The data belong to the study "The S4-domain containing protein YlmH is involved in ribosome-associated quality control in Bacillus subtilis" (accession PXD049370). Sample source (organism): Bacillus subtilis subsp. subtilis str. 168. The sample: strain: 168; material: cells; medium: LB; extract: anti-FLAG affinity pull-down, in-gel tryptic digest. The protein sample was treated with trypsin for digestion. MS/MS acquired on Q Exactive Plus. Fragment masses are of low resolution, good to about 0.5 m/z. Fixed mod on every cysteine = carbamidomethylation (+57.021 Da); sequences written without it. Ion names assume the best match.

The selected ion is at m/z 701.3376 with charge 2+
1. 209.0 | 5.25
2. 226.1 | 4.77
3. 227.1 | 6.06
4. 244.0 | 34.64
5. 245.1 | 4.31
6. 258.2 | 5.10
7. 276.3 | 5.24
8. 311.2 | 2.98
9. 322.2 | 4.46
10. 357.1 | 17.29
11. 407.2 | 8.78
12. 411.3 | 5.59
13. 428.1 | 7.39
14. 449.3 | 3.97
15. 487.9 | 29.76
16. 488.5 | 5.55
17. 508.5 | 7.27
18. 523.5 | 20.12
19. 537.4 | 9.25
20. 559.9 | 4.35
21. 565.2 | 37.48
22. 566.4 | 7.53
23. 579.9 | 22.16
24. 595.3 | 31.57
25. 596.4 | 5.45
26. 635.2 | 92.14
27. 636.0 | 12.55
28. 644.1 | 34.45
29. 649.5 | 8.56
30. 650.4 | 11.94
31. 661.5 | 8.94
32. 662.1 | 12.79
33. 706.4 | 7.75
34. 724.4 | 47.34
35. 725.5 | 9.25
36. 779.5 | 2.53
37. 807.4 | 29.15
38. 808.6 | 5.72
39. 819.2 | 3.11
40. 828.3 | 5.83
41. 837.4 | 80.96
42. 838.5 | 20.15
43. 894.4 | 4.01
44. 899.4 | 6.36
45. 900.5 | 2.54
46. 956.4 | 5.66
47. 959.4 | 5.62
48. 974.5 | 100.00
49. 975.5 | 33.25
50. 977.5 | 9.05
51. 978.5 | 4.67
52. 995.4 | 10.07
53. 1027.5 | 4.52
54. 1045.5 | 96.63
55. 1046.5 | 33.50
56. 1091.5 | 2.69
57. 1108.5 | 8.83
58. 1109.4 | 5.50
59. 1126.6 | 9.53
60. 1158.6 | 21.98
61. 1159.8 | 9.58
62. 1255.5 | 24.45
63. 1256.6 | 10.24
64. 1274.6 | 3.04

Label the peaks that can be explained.
276.3 → y2
407.2 → y3
595.3 → y5
724.4 → y6
837.4 → y7
974.5 → y8
487.9 → y8²⁺
1045.5 → y9
523.5 → y9²⁺
1158.6 → y10
579.9 → y10²⁺
644.1 → y11²⁺
244.0 → b2
357.1 → b3
428.1 → b4
565.2 → b5
807.4 → b7
894.4 → b8
995.4 → b9
1126.6 → b10
1255.5 → b11
258.2 → y2-H2O
706.4 → y6-H2O
956.4 → y8-H2O
1027.5 → y9-H2O
226.1 → b2-H2O
227.1 → b2-NH3
411.3 → b4-NH3
977.5 → b9-H2O
1108.5 → b10-H2O
537.4 → a5
650.4 → a6
779.5 → a7
566.4 → b5 iso1
596.4 → y5 iso1
725.5 → y6 iso1
808.6 → b7 iso1
838.5 → y7 iso1
975.5 → y8 iso1
1046.5 → y9 iso1
1109.4 → b10-H2O iso1
1159.8 → y10 iso1
1256.6 → b11 iso1

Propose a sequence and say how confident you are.
DQIAHIESTMEK
Match probability: 99%
Alternatives: none

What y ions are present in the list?
y2, y3, y5, y6, y7, y8, y9, y10 and y11.

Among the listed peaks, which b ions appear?
b2, b3, b4, b5, b7, b8, b9, b10 and b11.

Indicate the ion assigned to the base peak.
m/z 974.5 is identified as y8, representing the last 8 residues (HIESTMEK), charge 1+.